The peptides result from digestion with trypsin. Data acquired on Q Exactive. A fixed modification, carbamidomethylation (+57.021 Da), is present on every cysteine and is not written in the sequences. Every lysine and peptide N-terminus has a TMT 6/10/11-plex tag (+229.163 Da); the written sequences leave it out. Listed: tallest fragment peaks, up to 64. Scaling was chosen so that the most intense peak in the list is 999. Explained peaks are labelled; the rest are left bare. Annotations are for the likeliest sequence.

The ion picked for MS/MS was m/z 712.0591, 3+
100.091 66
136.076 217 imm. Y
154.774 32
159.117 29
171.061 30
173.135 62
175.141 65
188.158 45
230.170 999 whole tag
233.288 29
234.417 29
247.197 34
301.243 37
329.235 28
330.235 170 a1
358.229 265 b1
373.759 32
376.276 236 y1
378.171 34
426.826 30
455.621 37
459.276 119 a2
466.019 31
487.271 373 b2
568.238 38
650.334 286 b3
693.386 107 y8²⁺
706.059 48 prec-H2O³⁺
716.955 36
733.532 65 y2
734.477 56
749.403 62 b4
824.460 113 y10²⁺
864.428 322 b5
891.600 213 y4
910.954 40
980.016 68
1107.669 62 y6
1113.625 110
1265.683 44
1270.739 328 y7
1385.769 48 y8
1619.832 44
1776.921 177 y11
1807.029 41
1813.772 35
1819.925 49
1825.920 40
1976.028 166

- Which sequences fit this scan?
  * QEYVDYSESAKK [99%]

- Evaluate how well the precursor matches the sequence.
  Using the theoretical m/z of 712.0594, one obtains an error of -0.4 ppm.

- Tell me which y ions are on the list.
  y1, y2, y4, y6, y7, y8, y10 and y11.